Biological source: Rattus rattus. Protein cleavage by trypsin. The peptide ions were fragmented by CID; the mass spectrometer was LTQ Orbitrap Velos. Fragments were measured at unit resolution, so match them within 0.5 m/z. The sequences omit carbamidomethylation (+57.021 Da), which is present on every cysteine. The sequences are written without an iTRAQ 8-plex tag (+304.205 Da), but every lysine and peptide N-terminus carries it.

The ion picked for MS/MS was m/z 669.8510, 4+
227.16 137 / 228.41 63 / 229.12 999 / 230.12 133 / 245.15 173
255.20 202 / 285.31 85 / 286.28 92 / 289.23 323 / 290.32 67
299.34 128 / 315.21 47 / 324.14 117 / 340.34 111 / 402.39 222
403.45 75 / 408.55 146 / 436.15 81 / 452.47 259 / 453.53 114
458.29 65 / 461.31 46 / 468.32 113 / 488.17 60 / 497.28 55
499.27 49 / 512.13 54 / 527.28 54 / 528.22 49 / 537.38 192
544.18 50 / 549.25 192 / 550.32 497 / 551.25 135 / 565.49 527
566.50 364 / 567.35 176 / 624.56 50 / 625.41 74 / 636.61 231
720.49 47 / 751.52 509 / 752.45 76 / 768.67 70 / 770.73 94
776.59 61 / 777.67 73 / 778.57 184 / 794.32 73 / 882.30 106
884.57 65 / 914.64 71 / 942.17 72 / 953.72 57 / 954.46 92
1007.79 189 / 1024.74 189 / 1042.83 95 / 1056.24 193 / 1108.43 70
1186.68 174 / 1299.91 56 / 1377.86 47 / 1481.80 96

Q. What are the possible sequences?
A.
1) FLVLDEADGLLSQGYSDFINR [almost certain]

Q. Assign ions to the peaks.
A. 289.23 y(2)+, 402.39 y(3)+, 751.52 y(6)+, 914.64 y(7)+, 550.32 y(9)++, 1186.68 y(10)+, 452.47 b(1)+, 565.49 b(2)+, 777.67 b(4)+, 1377.86 b(10)+, 882.30 b(14)++, 636.61 a(3)+, 954.46 y(8)-NH3+ or b(15)-H2O++, 403.45 y(3)+ isotope, 752.45 y(6)+ isotope

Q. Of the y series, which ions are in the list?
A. y2, y3, y6, y7, y9 and y10.